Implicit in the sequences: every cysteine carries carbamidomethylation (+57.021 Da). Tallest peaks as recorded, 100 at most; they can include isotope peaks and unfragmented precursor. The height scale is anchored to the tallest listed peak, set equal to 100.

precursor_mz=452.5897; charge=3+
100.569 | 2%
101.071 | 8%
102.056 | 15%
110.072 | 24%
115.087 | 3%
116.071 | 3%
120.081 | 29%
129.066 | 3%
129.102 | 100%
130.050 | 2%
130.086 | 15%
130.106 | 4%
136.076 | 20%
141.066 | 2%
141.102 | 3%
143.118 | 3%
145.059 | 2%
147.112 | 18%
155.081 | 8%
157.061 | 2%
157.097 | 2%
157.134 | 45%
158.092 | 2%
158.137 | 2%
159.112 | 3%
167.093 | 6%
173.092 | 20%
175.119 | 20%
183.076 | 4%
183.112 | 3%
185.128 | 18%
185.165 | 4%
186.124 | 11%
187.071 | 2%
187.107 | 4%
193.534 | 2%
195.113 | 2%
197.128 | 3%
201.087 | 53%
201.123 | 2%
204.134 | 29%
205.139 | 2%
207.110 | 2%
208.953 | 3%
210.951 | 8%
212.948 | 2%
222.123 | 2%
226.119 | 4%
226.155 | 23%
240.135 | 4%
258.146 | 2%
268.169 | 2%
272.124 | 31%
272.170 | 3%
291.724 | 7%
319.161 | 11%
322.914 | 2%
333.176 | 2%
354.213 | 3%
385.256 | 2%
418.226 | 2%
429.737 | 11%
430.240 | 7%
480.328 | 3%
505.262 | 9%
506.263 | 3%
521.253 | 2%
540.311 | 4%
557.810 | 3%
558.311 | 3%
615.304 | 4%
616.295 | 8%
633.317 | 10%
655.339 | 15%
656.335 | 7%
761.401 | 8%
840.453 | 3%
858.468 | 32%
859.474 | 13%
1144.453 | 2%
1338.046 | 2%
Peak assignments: 147.112: y1, 204.134: y2, 319.161: y3, 418.226: y4, 505.262: y5, 633.317: y6, 858.468: y8, 429.737: y8 2+, 185.128: b2, 129.102: y1-H2O, 130.086: y1-NH3, 186.124: y2-H2O, 187.107: y2-NH3, 615.304: y6-H2O, 616.295: y6-NH3, 840.453: y8-H2O, 157.134: a2, 272.124: int(AEA), 354.213: int(PKQ), 540.311: int(PKQSV), 655.339: int(PKQSVD), 101.071: imm Q, 102.056: imm E, 130.106: y1-H2O iso1, 158.137: a2 iso1, 205.139: y2 iso1, 430.240: y8 2+ iso1, 506.263: y5 iso1, 859.474: y8 iso1
Best candidate: LAEALPKQSVDGK
Match probability: 0.99
Modified residues: none
Elemental formula: C59H102N16O20
Monoisotopic mass: 1354.7456 Da
Bonds covered: 8 of 12
Source protein: Transcription factor BTF3 (BTF3, P20290)
Position in protein: 165-177
Organism: Homo sapiens
Order not fixed by the main ion series: L1-A2, E3-L5, P6-K7

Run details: Source organism: Homo sapiens. Conditions of this sample: material: peripheral blood mononuclear cells; treatment: inflammatory stimulation; extract: cytoplasmic protein fraction; method: Q Exactive, shotgun LC-MS/MS. Digested with trypsin. Fragmentation = HCD.